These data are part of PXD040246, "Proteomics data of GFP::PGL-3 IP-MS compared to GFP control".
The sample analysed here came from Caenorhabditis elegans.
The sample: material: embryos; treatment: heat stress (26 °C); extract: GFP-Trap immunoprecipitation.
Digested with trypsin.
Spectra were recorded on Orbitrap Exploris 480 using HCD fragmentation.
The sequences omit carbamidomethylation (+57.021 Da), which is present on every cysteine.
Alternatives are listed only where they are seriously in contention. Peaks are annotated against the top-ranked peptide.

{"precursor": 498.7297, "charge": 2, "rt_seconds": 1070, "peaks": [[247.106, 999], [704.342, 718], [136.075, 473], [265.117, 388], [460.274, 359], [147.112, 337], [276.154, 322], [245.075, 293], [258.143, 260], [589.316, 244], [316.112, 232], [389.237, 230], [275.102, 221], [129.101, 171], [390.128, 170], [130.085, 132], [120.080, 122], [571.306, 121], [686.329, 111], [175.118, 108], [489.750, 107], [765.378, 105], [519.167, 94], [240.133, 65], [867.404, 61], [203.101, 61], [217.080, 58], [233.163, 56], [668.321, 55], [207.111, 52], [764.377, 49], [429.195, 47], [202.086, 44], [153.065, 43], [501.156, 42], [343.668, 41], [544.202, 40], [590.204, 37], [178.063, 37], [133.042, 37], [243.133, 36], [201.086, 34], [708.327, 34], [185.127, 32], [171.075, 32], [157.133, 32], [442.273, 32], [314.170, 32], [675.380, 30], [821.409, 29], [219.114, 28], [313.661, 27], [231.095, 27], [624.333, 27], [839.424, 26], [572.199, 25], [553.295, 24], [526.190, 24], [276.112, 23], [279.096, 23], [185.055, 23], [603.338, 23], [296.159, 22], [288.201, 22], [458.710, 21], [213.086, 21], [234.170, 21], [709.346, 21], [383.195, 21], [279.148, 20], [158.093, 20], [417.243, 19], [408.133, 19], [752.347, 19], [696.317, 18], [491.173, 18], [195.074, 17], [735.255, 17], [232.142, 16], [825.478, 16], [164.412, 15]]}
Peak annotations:
- y1-H2O, 129.101
- y1-NH3, 130.085
- Imm-Y, 136.075
- y1, 147.112
- internal AL-CO, 157.133
- internal AL, 185.127
- internal EA, 201.086
- internal DE-CO, 217.080
- internal LE, 243.133
- internal DE, 245.075
- y2-H2O, 258.143
- a2, 265.117
- b2-H2O, 275.102
- y2, 276.154
- internal YD, 279.096
- internal EAL-H2O, 296.159
- internal EAL, 314.170
- internal DEA, 316.112
- y6-H2O++, 343.668
- y3, 389.237
- b3-H2O, 390.128
- b3, 408.133
- internal DEAL, 429.195
- y4, 460.274
- b4-H2O, 519.167
- y5-H2O, 571.306
- y5, 589.316
- b5-H2O, 590.204
- y6-H2O, 686.329
- y6, 704.342
- y7, 867.404
Assignment: EYDEALEK - 0.99
Elemental formula: C43H65N9O18 | Explained intensity: 66% | Cleavages seen: 7 of 7 | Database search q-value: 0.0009 | Observed mass: 995.445 Da | Order taken from the database: none